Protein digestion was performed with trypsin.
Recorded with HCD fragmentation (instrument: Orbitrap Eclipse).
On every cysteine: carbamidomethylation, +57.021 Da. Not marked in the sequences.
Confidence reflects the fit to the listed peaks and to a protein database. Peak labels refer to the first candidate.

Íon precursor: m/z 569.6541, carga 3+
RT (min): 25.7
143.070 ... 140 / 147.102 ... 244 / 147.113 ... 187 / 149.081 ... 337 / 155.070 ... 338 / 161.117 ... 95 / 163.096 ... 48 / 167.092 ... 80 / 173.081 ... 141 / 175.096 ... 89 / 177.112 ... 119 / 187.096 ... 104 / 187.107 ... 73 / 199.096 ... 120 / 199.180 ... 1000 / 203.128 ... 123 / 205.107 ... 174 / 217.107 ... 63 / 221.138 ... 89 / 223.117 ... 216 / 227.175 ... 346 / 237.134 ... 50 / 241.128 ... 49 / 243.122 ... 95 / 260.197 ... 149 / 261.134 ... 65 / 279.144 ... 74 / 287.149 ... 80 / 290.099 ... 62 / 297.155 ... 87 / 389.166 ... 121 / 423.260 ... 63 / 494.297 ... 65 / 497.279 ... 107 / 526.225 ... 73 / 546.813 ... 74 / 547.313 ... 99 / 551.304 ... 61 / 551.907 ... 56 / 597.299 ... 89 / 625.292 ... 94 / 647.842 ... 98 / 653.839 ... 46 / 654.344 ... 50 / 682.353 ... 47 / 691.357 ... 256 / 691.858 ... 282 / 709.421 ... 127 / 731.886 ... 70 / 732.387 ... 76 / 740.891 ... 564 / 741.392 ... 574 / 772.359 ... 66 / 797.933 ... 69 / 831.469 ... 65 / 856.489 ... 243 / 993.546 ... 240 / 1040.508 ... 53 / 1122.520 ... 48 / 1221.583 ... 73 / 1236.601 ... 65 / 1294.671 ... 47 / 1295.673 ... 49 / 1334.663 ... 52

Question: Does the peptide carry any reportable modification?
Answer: No modification to report.

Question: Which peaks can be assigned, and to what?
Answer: 147.113: y_1 +K | 260.197: y_2 +L | 423.260: y_3 +Y | 494.297: y_4 +A | 709.421: y_6 +SK | 856.489: y_7 +F | 993.546: y_8 +H | 497.279: y_8 2+ | 546.813: y_9 2+ +V | 1294.671: y_11 +SD | 647.842: y_11 2+ | 691.357: y_12 2+ +S | 740.891: y_13 2+ +V | 227.175: b_2 +LI | 682.353: y_12-H2O 2+ | 731.886: y_13-H2O 2+ | 199.180: a_2 | 187.107: internal VS | 237.134: internal VH | 290.099: internal SSD | 389.166: internal VSSD | 547.313: y_9 2+ isotope | 691.858: y_12 2+ isotope | 732.387: y_13-H2O 2+ isotope | 741.392: y_13 2+ isotope | 1295.673: y_11 isotope

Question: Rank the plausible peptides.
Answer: LIVSSDVHFSKAYLK, probability 0.99

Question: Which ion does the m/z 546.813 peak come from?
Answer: m/z: 546.813 | Ion: y_9 2+ | Description: the last 9 residues (VHFSKAYLK), charge 2+

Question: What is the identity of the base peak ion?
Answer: m/z 199.180 is labelled a_2, which refers to the first 2 residues (LI), charge 1+, minus CO.

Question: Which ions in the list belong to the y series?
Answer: y1, y2, y3, y4, y6, y7, y8, y9, y11, y12 and y13.

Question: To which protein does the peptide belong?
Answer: Large ribosomal subunit protein eL22 (RpL22, P50887), residues 241 to 255.